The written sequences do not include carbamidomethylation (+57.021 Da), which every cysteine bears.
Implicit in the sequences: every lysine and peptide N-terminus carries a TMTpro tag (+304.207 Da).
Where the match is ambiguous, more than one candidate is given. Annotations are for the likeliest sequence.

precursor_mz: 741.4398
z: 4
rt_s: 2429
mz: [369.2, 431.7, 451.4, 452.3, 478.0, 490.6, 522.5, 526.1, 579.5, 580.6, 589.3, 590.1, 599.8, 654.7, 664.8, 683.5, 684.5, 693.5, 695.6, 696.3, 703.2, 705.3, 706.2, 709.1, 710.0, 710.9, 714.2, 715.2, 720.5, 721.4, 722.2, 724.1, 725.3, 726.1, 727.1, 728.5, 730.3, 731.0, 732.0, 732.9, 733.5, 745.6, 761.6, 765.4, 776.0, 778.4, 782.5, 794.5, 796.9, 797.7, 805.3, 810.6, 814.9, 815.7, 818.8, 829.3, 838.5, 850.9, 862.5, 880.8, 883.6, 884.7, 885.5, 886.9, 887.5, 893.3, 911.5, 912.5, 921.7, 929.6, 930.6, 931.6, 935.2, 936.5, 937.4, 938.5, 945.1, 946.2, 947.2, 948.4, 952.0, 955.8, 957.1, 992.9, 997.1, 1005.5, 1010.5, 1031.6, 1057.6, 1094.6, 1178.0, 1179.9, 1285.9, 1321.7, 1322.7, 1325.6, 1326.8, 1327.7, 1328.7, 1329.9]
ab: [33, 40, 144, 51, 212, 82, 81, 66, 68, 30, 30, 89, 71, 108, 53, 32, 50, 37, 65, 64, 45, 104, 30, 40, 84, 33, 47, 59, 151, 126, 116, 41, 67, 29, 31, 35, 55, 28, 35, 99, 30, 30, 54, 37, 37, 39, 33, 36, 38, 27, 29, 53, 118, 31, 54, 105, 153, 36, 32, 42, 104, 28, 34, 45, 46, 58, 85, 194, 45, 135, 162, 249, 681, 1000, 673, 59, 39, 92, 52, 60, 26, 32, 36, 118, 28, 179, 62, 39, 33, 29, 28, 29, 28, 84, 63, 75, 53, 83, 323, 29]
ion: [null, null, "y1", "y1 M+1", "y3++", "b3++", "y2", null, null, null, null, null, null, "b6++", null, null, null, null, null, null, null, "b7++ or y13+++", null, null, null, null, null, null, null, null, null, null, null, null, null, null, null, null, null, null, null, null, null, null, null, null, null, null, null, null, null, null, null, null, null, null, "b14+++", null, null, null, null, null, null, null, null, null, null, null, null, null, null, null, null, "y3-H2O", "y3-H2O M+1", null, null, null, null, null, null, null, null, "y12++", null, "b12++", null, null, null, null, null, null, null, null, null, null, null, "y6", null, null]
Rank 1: KLEAQETLNEEDKAK (near certain, 99%)
Chemical formula: C105[13C]28H224N24[15N]8O41 | Calculated mass: 2961.7129 Da | Error: +5.8 ppm | Matched intensity: 34% | Bonds covered: 6 of 14 | Protein match: Bromodomain adjacent to zinc finger domain protein 2A (BAZ2A, Q9UIF9) | Organism: Homo sapiens | Measured neutral mass: 2961.730 Da

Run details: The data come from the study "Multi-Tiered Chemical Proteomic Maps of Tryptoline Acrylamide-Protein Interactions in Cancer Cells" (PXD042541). The sample derives from Homo sapiens. Experimental condition: strain: Ramos; material: cells. Protease: trypsin. Fragmentation was done with CID. Fragments were measured at unit resolution, so match them within 0.5 m/z.